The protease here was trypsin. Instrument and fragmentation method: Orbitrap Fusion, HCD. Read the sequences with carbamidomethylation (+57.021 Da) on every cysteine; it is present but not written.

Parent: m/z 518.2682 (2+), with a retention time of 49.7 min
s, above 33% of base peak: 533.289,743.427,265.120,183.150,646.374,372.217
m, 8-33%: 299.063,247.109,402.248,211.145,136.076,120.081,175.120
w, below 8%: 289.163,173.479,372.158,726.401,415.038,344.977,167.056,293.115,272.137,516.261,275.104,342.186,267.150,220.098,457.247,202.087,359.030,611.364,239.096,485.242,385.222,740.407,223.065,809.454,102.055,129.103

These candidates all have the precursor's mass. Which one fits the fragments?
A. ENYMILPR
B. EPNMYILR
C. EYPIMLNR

Answer: C
Ion matches (b and y): 1 for A, 1 for B and 9 for C.

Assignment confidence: confident
Assigned peaks: y4 (533.289); y6 (743.427); a2 (265.120); internal PI-CO (183.150); y5 (646.374); y6^2+ (372.217); y3 (402.248); internal PI (211.145); Imm-Y (136.076); y1 (175.120); y2 (289.163); b3-H2O (372.158); y6-NH3 (726.401); b2 (293.115); y2-NH3 (272.137); y4-NH3 (516.261); b2-H2O (275.104); internal PIM (342.186); y4^2+ (267.150); b4-H2O (485.242); y3-NH3 (385.222); a1 (102.055)